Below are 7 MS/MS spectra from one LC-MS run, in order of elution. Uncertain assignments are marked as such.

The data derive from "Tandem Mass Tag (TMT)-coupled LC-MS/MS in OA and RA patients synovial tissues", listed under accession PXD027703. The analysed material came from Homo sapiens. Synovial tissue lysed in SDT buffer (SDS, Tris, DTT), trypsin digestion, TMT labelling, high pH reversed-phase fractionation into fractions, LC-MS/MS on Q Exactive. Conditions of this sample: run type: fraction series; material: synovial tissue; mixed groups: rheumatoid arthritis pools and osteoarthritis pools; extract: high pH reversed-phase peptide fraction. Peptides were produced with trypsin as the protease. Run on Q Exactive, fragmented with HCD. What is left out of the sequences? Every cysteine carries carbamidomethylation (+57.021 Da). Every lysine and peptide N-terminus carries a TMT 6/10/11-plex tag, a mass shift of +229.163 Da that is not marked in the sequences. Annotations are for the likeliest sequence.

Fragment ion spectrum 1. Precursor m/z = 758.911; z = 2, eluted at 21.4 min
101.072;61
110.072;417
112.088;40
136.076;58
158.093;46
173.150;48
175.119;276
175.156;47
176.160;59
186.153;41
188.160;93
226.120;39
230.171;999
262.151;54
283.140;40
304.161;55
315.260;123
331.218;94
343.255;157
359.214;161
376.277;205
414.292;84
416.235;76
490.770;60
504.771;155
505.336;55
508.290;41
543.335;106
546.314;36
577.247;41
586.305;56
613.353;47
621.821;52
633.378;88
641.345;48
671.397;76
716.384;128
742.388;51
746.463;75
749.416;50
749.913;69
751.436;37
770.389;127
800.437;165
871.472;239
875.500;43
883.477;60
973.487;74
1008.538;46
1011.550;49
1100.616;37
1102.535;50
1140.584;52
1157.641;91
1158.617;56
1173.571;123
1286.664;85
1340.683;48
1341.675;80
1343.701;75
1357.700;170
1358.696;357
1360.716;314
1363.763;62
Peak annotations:
101.07	imm. Q
110.07	imm. H
112.09	imm. R-NH3
136.08	imm. Y
158.09	y1-NH3
175.12	y1
230.17	tag ion
315.26	a1
343.26	b1
414.29	b2
504.77	b7 2+
508.29	y4
543.34	b3
586.31	b8 2+
621.82	b9 2+
671.40	b4
716.38	y6
800.44	b5
871.47	b6
973.49	y8
1008.54	b7
1102.54	y9
1173.57	y10
Rank 1: LAEQEAHYAVR isolated at M+1 (99%)
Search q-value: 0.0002
Source protein: GTPase IMAP family member 4 (GIMAP4, Q9NUV9)
Neutral mass: 1515.807 Da (M+1 peak)

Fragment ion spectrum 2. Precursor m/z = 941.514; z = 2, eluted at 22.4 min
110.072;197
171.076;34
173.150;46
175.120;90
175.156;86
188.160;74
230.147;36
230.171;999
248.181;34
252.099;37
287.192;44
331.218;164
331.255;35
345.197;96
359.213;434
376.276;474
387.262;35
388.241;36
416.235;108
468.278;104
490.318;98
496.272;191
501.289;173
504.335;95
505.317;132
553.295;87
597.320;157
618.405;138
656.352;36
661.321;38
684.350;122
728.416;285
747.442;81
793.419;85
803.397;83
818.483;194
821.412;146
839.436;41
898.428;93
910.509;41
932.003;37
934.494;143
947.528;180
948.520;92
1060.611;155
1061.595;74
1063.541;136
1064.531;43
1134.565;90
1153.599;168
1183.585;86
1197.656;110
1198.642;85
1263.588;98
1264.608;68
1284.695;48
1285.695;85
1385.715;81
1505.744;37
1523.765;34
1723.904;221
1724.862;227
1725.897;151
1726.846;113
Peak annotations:
110.07	imm. H
230.17	tag ion
331.22	a1
359.21	b1
376.28	y1
468.28	a2
496.27	b2
505.32	y2
597.32	b3
618.41	y3
684.35	b4
747.44	y4
793.42	a5
803.40	b5-H2O
818.48	y5
821.41	b5
932.00	precursor-H2O 2+
934.49	b6
947.53	y6
1060.61	y7
1063.54	b7
1134.57	b8
1197.66	y8
1284.70	y9
1285.70	y9 iso1
1505.74	b11
Rank 1: EHTSHLEAELEK isolated at M+1 (99%)
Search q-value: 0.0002
Source protein: Ribosome-binding protein 1 (RRBP1, Q9P2E9)
Neutral mass: 1881.013 Da (M+1 peak)

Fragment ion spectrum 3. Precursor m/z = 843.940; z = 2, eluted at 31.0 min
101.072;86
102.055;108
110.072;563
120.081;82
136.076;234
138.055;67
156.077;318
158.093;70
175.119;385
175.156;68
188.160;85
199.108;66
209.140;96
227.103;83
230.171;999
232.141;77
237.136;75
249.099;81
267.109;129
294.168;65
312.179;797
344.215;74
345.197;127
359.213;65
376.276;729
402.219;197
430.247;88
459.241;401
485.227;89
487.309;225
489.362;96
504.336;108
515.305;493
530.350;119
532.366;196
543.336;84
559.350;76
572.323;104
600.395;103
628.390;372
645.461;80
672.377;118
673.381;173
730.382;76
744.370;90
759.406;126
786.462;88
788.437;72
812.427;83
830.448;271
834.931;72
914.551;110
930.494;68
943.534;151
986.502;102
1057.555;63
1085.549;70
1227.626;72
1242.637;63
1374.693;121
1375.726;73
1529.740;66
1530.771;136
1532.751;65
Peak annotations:
102.06	imm. E
110.07	imm. H
158.09	y1-NH3
175.12	y1
230.17	tag ion
294.17	y2-H2O
312.18	y2
344.22	b1
459.24	b2
572.32	b3
673.38	b4
786.46	b5
834.93	precursor-NH3 2+
930.49	b7
1227.63	y11
1242.64	b10-NH3
1374.69	b11
Rank 1: NDITLSGLESDHR isolated at M+1 (99%)
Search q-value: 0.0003
Source protein: Tenascin-X (TNXB, P22105)
Neutral mass: 1685.865 Da (M+1 peak)

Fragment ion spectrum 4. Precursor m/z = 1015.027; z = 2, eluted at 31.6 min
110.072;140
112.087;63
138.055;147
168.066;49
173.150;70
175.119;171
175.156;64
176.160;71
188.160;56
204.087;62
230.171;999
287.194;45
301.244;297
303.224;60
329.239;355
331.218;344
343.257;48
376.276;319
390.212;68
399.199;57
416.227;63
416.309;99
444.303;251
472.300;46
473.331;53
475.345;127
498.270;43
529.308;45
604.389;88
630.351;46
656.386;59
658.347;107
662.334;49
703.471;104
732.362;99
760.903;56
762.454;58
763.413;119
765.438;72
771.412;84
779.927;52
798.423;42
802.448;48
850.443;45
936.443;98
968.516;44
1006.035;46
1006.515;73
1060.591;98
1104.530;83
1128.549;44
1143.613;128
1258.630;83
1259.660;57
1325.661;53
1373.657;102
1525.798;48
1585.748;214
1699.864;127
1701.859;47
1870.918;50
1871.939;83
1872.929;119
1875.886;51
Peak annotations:
112.09	imm. R-NH3
175.12	y1
230.17	tag ion
303.22	a1
331.22	b1
399.20	y4-NH3
416.23	y4
416.31	a2
444.30	b2
656.39	b4
771.41	b5
802.45	y8
1006.04	precursor-H2O 2+
1006.52	precursor-NH3 2+
1128.55	b8
1143.61	y11
1258.63	y12
1373.66	y13
1585.75	y15
Rank 1: TIPDDDNQVVSLSPGSR (99%)
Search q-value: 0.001
Source protein: Laminin subunit beta-1 (LAMB1, P07942)
Neutral mass: 2028.039 Da

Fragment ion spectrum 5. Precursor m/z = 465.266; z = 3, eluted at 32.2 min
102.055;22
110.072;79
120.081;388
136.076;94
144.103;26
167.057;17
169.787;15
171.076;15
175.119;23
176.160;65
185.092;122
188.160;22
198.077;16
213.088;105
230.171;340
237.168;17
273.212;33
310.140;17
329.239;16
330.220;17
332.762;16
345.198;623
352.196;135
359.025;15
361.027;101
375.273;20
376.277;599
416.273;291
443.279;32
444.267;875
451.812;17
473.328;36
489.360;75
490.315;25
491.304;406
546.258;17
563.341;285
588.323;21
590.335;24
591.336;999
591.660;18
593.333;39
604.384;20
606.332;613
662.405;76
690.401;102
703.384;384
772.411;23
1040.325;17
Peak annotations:
120.08	imm. F
185.09	int. PD-CO
213.09	int. PD
230.17	tag ion
345.20	b1
352.20	y4 2+
376.28	y1
416.27	a2
444.27	b2
491.30	y2
563.34	a3
588.32	y3-H2O
591.34	b3
606.33	y3
662.41	a4
690.40	b4
703.38	y4
Rank 1: DVFVPDDK isolated at M+1 (99%)
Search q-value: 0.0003
Source protein: Myosin-7 (MYH7, P12883)
Neutral mass: 1392.776 Da (M+1 peak)

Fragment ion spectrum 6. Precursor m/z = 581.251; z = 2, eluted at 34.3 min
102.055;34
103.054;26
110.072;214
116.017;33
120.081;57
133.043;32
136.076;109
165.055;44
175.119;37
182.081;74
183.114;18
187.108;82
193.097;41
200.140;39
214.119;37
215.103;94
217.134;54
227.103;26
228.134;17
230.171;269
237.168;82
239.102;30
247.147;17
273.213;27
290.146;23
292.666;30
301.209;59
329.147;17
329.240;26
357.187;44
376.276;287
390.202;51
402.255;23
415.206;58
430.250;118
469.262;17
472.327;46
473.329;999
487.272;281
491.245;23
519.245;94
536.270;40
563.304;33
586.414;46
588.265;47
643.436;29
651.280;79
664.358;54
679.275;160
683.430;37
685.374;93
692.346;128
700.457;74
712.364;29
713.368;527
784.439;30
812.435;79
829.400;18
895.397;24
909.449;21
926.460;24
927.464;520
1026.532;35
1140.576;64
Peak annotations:
102.06	imm. E
120.08	imm. F
133.04	imm. C(cam)
136.08	imm. Y
182.08	y1
230.17	tag ion
239.10	y2
390.20	b1
491.25	a2
519.25	b2
651.28	a3
679.28	b3
Rank 1: CECPFGY (25%)
Neutral mass: 1160.487 Da

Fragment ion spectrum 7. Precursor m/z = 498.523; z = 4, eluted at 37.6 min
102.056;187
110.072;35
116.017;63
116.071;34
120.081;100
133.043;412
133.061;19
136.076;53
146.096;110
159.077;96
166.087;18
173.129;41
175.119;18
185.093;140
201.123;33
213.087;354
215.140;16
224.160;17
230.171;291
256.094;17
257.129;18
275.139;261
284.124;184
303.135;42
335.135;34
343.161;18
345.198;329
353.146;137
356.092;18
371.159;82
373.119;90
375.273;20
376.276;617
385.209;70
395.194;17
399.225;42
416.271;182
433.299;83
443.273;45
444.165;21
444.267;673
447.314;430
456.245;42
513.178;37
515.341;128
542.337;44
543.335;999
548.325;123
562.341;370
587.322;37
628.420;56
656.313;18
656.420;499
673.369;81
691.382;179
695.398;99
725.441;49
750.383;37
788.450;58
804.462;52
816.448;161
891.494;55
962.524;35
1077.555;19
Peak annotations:
102.06	imm. E
133.04	imm. C(cam)
159.08	int. AS
173.13	int. SL-CO
185.09	int. PD-CO
201.12	int. SL
213.09	int. PD
224.16	y2 2+
230.17	tag ion
284.12	int. PDA
345.20	b1
371.16	int. PDAS
373.12	int. CPD
376.28	y1
416.27	a2
444.27	b2
447.31	y2
515.34	a3
543.34	b3
562.34	y3
628.42	a4
656.42	b4
673.37	y4-H2O
691.38	y4
788.45	a5
804.46	y5
816.45	b5
891.49	y6
1077.56	y8
Rank 1: DVVICPDASLEDAK isolated at M+1 (99%)
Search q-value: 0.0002
Source protein: Parkinson disease protein 7 (PARK7, Q99497)
Neutral mass: 1990.063 Da (M+1 peak)